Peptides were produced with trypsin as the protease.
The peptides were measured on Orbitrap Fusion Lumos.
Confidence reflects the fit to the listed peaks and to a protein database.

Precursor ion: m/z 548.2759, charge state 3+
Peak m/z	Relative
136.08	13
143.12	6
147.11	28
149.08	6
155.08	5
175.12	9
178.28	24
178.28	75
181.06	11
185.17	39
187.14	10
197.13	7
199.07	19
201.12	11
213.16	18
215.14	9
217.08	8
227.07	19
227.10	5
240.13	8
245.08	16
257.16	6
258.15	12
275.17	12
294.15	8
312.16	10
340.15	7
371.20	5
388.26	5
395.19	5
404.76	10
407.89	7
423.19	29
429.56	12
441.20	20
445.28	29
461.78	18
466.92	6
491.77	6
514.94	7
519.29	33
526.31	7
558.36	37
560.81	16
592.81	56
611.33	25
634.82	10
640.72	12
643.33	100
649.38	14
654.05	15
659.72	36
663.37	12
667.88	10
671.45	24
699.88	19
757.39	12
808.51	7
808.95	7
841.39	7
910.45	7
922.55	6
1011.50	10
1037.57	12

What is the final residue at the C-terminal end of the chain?
Lysine, written K.

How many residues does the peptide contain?
Residues: 14.

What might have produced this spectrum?
EDLTM[+15.9949]DNHLLGLQK
Conf.: high

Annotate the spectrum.
y11(2+) (643.33), y10(2+) (592.81), y5 (558.36), y9(2+) (519.29), y4 (445.28), y1 (147.11), y11-CH4SO(2+) (611.33), y6 (671.45), b4-H2O (441.20), b2-H2O (227.07), y12(2+) (699.88), y8(2+) (461.78), y10-CH4SO(2+) (560.81), b2 (245.08), y2 (275.17), y13(2+) (757.39), y2-NH3 (258.15), y9 (1037.57), y12-CH4SO(2+) (667.88), LT-CO internal (187.14), y7(2+) (404.76), y11-NH3(2+) (634.82), LT internal (215.14), a2 (217.08), b3-H2O (340.15), y7 (808.51), LT-H2O internal (197.13), y8 (922.55), y2-H2O (257.16), y12(3+) (466.92), y3 (388.26)